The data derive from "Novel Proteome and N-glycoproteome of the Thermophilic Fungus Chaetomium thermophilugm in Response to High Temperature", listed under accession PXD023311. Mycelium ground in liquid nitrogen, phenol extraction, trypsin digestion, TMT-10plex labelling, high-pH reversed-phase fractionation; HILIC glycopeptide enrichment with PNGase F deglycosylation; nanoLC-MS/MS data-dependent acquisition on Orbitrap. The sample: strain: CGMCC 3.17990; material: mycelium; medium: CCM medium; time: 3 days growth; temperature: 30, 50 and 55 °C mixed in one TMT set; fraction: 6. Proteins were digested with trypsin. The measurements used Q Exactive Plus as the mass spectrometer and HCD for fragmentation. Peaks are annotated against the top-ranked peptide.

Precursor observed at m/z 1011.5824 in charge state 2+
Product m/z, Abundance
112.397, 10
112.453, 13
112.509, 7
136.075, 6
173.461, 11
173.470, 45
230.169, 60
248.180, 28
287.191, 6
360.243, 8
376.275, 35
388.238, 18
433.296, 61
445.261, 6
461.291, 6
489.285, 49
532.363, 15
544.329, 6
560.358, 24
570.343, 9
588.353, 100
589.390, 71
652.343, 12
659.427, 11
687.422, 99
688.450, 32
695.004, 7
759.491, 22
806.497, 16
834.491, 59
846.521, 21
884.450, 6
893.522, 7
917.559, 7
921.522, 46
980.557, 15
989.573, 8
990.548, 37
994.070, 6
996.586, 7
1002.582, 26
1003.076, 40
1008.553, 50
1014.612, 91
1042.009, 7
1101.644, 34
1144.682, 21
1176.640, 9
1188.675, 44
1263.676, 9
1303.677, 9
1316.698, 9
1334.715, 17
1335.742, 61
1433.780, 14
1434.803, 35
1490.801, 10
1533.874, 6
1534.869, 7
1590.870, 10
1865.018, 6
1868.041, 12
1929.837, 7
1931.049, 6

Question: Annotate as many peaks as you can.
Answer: b(4)+ (588.353) | b(5)+ (687.422) | y(9)+ (1014.612) | y(4)+ (589.390) | y(12)+ (1335.742) | y(2)+ (433.296) | intact tag (230.169) | b(6)+ (834.491) | b(8)+ (1008.553) | b(3)+ (489.285) | b(7)+ (921.522) | y(11)+ (1188.675) | prec-NH3++ (1003.076) | b(8)-H2O+ (990.548) | y(1)+ (376.275) | y(13)+ (1434.803) | y(10)+ (1101.644) | y(5)+ (688.450) | prec-H2O++ (1002.582) | a(4)+ (560.358) | y(6)+ (759.491) | y(7)+ (846.521) | b(2)+ (388.238) | b(12)+ (1334.715) | a(6)+ (806.497) | y(3)+ (532.363) | a(8)+ (980.557) | b(13)+ (1433.780) | a(5)+ (659.427) | b(14)+ (1490.801) | b(11)+ (1263.676) | b(10)+ (1176.640) | b(4)-H2O+ (570.343) | b(12)-H2O+ (1316.698) | a(2)+ (360.243) | a(7)+ (893.522) | y(14)+ isotope (1534.869) | y(8)+ (917.559) | b(1)+ (287.191) | a(3)+ (461.291) | y(14)+ (1533.874)

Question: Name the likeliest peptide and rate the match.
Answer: [TMT6plex]-GTTVVFSSPASAVGVGK[TMT6plex] (very high, 99%)

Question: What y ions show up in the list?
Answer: y1, y2, y3, y4, y5, y6, y7, y8, y9, y10, y11, y12, y13 and y14.

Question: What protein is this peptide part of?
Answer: Uncharacterized protein (CTHT_0026870, G0S6U1, Chaetomium thermophilum), residues 147 to 163.

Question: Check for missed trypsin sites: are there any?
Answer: No missed sites.

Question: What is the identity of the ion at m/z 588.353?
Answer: The peak at m/z 588.353 comes from b(4)+, that is, the first 4 residues (GTTV), charge 1+.